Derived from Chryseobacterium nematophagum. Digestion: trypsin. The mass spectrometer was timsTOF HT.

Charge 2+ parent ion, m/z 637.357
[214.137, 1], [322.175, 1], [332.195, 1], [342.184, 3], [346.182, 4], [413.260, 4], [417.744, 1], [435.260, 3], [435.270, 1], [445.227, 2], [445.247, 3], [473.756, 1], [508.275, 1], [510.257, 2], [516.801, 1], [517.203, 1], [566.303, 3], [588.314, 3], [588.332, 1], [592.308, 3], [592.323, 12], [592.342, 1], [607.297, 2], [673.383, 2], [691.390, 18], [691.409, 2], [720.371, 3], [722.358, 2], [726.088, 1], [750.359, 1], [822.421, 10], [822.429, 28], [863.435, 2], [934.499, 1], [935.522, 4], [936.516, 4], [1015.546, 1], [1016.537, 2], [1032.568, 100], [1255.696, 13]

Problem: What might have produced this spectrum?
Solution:
  QIPIMVFVGNR | 0.99

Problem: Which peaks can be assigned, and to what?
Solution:
322.18	b3-NH3
342.18	int. PIM
346.18	y3
435.26	b4-NH3
445.25	y4
508.28	y9-NH3²⁺
566.30	b5-NH3
592.32	y5
691.39	y6
822.43	y7
935.52	y8
1015.55	y9-NH3
1032.57	y9
Likely co-fragmented peptide: AAAHGDINLITLLM(+15.99)GAQGK (3+, m/z 637.34): y3 332.20, y7 720.37, b8 750.36, b9 863.44, y9 934.50